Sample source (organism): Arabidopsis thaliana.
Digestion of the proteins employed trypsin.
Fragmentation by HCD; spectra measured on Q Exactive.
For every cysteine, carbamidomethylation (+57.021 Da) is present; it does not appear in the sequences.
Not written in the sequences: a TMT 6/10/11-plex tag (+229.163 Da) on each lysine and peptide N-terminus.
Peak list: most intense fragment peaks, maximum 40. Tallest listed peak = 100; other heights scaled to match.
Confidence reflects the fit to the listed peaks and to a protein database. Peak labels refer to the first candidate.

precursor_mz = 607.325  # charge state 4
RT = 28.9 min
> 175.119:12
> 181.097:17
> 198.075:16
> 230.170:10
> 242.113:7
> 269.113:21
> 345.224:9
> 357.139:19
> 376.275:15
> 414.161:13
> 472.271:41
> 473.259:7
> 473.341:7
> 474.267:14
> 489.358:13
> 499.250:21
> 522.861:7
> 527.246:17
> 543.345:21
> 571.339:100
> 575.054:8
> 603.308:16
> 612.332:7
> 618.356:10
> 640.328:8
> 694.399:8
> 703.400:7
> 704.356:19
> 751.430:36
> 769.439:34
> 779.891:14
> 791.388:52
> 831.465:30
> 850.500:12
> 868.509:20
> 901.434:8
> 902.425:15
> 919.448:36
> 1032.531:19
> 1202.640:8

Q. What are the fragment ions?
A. {"y1": 175.119, "y3": 345.224, "y4": 474.267, "y5": 603.308, "y6": 704.356, "y7": 791.388, "y8": 919.448, "y9": 1032.531, "y11": 1202.640, "y15^2": 779.891, "b3": 472.271, "b4": 571.339, "b6": 769.439, "b7": 868.509, "y8-18": 901.434, "y8-17": 902.425, "b6-18": 751.430, "b7-18": 850.500, "a4": 543.345, "int. PGS": 242.113, "int. PGSD": 357.139, "int. PGSDG": 414.161, "int. PGSDGL": 527.246, "intact tag": 230.170}

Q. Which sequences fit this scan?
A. NAGVPTVPGSDGLLQSTEEAVR (confidence 99%)

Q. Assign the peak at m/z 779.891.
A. mz=779.891; ion=y15^2; description=the last 15 residues (PGSDGLLQSTEEAVR), charge 2+

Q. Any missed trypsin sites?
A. There are none.